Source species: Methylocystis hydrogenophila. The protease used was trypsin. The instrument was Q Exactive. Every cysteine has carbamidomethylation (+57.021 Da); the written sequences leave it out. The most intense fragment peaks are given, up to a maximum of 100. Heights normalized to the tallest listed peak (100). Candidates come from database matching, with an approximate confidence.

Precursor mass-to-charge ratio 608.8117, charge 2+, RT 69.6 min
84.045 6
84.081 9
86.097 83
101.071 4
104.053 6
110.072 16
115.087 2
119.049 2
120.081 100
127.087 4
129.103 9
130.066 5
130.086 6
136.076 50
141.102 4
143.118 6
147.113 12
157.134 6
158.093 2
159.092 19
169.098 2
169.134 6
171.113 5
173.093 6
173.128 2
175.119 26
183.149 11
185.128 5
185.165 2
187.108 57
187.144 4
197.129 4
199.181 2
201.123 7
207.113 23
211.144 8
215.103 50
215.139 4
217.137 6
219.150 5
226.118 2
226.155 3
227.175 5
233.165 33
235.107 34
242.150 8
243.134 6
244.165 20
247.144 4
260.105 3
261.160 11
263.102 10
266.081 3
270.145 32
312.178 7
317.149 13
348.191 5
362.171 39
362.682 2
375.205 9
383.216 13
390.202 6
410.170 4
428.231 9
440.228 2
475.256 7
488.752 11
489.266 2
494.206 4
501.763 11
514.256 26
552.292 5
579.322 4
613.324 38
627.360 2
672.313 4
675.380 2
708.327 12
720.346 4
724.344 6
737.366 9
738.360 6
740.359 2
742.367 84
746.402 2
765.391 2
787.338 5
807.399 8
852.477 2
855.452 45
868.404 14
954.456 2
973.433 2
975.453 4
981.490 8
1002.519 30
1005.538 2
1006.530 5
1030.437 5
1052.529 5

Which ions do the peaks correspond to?
imm(E-H2O): 84.045
imm(L/I): 86.097
imm(M): 104.053
imm(H): 110.072
imm(F): 120.081
y1-NH3: 158.093
y1: 175.119
a2: 187.108
b2: 215.103
internal IE-CO: 215.139
internal VF-CO: 219.150
internal FI-CO: 233.165
internal IE: 243.134
internal VF: 247.144
internal FI: 261.160
y2: 312.178
b3: 362.171
y6-H2O++: 362.682
y3: 383.216
internal FIE: 390.202
y7++: 428.231
b4: 475.256
y8++: 501.763
y4: 514.256
y5: 613.324
y6: 742.367
y7: 855.452
y8: 1002.519

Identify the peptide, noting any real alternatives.
DVFIEVMAHR (very strong)